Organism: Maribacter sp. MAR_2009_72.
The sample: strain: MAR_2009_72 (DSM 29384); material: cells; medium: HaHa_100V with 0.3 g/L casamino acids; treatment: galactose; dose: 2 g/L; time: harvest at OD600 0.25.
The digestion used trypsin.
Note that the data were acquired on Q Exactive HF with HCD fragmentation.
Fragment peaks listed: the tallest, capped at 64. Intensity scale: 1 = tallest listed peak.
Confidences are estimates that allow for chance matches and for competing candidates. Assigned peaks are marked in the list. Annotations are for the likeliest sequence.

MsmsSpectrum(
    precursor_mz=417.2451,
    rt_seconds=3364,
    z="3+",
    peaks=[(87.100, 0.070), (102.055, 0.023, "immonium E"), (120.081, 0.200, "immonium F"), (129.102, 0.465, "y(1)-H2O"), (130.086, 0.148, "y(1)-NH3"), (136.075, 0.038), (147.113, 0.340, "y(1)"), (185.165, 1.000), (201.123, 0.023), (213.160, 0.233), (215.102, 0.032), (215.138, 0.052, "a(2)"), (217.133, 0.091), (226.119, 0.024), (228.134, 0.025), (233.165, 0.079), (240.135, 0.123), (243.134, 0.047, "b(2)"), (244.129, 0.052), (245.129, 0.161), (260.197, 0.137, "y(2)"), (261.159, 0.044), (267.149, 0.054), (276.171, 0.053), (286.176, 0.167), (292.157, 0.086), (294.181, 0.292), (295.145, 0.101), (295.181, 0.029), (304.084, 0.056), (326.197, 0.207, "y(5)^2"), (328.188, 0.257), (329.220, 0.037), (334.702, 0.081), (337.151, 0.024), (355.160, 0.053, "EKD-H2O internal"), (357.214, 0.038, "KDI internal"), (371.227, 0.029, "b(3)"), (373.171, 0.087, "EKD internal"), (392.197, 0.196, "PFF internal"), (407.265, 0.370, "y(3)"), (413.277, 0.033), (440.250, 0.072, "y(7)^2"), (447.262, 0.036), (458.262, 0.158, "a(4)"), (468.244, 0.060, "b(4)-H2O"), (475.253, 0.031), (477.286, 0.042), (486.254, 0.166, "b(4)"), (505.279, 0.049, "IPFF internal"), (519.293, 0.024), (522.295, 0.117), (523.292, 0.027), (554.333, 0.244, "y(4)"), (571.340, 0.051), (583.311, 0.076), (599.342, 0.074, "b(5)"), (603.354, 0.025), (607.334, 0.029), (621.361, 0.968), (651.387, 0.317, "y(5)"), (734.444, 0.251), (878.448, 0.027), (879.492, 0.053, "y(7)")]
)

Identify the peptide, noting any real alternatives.
IEKDIPFFLK
Confidence in the match: 99%
Other candidates: none in contention